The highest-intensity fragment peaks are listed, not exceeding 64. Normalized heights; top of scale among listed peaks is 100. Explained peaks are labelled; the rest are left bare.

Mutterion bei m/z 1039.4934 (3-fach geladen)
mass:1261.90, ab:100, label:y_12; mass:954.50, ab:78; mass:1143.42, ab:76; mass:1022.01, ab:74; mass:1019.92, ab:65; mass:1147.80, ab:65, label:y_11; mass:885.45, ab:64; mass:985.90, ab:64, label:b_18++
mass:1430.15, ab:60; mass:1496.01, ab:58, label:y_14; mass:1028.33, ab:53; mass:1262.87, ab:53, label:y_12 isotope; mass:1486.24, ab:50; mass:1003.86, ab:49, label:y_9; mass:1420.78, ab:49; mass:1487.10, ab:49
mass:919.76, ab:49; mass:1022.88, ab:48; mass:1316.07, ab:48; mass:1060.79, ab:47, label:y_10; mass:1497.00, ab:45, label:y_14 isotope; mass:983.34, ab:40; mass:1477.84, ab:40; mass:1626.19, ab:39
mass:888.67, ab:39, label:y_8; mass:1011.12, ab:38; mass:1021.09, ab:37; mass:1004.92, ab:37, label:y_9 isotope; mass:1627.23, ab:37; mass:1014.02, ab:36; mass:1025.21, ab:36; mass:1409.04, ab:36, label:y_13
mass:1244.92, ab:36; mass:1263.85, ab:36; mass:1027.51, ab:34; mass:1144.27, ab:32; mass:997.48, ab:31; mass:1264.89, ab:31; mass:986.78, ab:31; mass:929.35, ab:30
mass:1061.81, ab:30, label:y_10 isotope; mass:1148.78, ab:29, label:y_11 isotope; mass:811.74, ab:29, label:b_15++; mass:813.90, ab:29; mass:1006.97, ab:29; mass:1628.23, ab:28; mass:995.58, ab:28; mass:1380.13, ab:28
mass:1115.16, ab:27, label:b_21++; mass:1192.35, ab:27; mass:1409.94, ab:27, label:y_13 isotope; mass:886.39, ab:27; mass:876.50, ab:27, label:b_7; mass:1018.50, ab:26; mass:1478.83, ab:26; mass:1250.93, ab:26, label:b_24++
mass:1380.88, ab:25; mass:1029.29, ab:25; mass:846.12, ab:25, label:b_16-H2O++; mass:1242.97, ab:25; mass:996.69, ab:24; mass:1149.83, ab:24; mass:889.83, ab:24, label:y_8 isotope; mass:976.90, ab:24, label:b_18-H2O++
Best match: KLEEW[Dioxidation]ASSQTASSLASFNSGDGDVEEVLK [35%]; else none of these [65%]

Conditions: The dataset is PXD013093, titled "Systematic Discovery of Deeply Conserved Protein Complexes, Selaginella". The sample was obtained from Selaginella moellendorffii. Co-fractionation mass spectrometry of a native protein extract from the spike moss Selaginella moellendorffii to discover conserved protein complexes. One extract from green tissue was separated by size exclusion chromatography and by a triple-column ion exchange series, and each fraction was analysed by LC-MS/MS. Native extract in Tris/NaCl/NP40 buffer; SEC or triple-column ion exchange (PolyWax, PolyWax, PolyCAT) HPLC fractionation; SP3 or ultrafiltration buffer exchange, reduction/alkylation, trypsin digest, C18 desalting; 75 min data-dependent LC-MS/MS on Orbitrap Fusion/Lumos. Conditions of this sample: run type: fraction series; material: green tissue; extract: native protein extract, size exclusion chromatography; fraction: SEC fraction 26. Proteins were subjected to digestion with trypsin. Spectrometer: Orbitrap Fusion Lumos. Fragment m/z values are accurate only to about 0.5.